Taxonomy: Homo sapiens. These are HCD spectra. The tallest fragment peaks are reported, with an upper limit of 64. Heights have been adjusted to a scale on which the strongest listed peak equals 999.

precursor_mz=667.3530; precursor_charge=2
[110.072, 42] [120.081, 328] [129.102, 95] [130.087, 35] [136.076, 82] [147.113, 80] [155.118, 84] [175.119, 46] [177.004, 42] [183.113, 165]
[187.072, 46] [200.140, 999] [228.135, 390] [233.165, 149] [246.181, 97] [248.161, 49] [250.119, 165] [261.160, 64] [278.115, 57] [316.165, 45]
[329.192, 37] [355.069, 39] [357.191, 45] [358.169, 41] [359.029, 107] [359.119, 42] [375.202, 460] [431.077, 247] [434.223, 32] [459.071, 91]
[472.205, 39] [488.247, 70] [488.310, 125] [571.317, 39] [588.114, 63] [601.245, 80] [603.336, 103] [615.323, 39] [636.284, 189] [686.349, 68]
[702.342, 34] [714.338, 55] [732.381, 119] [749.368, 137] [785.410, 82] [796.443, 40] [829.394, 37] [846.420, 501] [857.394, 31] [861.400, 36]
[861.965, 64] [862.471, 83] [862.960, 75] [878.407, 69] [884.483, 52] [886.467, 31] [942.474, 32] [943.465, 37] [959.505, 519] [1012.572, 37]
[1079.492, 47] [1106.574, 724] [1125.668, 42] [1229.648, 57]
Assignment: NLFLNEDLEVK
How sure: 0.99
PTMs: none
Error: -0.8 ppm
Backbone bonds with an ion: 8 of 10
Protein: Serine/threonine-protein kinase PLK1 (PLK1, P53350)
Residues: 181-191
Residues whose order the peaks leave open: N1-L2, L8-E9
Labelled peaks: y1 at 147.11, y2 at 246.18, y4 at 488.31, y5 at 603.34, y6 at 732.38, y7 at 846.42, y8 at 959.51, y9 at 1106.57, b2 at 228.14, b3 at 375.20, y1-H2O at 129.10, y1-NH3 at 130.09, y7-NH3 at 829.39, b3-H2O at 357.19, a2 at 200.14, int(LF-CO) at 233.17, int(LF) at 261.16, int(NED) at 359.12, int(LNED) at 472.21, imm(F) at 120.08